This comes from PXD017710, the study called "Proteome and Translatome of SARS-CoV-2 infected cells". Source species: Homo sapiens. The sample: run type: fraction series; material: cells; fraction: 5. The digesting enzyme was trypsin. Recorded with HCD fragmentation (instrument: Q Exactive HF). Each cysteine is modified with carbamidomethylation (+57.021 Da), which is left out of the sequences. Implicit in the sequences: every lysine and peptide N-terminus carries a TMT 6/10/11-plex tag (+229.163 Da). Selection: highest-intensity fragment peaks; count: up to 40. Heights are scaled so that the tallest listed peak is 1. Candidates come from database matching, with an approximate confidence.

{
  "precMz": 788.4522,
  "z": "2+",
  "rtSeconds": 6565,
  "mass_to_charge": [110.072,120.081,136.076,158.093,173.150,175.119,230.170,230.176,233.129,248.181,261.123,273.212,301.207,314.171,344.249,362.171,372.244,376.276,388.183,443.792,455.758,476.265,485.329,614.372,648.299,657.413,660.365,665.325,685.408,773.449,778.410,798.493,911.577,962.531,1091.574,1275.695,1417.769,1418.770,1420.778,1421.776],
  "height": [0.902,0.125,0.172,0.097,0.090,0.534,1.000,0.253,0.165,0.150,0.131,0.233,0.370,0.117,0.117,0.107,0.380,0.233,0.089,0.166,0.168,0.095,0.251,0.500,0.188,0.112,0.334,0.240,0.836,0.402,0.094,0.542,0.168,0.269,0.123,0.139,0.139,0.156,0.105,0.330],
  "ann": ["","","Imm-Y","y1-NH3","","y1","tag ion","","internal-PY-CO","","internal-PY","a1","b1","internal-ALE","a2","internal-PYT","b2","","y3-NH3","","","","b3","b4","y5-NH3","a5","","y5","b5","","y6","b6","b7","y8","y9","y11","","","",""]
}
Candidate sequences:
  AALEALLPYTER, 99%
Mods: only the fixed ones; Molecular formula: C69[13C]4H119N16[15N]O21; Calculated monoisotopic mass: 1574.8871 Da; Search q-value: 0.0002; Neutral mass: 1574.890 Da